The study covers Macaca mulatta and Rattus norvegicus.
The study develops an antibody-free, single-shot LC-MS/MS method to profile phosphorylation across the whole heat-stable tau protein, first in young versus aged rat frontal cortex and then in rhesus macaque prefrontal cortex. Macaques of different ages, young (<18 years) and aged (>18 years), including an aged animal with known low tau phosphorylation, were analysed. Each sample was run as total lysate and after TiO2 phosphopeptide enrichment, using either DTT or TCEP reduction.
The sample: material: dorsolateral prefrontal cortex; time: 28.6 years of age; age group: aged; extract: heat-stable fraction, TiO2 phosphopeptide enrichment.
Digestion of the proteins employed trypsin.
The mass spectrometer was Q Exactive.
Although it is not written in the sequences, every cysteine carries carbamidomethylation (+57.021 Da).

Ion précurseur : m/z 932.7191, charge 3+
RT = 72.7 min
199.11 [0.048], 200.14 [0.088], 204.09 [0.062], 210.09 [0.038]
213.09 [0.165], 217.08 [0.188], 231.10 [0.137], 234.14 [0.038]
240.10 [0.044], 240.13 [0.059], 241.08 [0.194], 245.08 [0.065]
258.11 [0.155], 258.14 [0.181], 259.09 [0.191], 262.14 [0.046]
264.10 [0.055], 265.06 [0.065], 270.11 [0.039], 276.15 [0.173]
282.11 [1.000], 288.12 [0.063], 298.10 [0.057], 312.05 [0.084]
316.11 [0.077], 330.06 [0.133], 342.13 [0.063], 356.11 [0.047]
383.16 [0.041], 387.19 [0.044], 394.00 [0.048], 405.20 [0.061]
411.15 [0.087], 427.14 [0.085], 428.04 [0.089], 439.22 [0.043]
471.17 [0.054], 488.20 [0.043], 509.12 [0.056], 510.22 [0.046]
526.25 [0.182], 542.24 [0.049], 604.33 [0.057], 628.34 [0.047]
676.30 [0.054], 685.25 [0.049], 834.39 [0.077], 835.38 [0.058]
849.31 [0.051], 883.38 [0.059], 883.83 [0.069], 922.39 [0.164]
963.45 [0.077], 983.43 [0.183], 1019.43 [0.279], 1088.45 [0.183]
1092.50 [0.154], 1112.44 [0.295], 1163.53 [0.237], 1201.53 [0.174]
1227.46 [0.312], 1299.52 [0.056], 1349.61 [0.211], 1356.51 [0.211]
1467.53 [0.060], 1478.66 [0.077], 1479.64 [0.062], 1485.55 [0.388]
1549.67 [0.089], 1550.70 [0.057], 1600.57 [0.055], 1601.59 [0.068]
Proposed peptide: EEGEQEEGETEAEGEAEETEAKEEK, probability 99%
Explained intensity: 30%
Backbone bonds with an ion: 12 of 24
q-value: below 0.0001
Source protein: Neurofilament medium polypeptide (NEFM, F6XT64)
Position in protein: 565-589
Organism: Macaca mulatta
Observed mass: 2795.135 Da
Assigned peaks: 276.15 [y2], 405.20 [y3], 604.33 [y5], 963.45 [y8], 1092.50 [y9], 1163.53 [y10], 1349.61 [y12], 1478.66 [y13], 1549.67 [y14], 983.43 [y18²⁺], 259.09 [b2], 316.11 [b3], 258.14 [y2-H2O], 387.19 [y3-H2O], 241.08 [b2-H2O], 298.10 [b3-H2O], 427.14 [b4-H2O], 231.10 [a2], 288.12 [a3], 240.10 [int AEG-H2O], 258.11 [int AEG]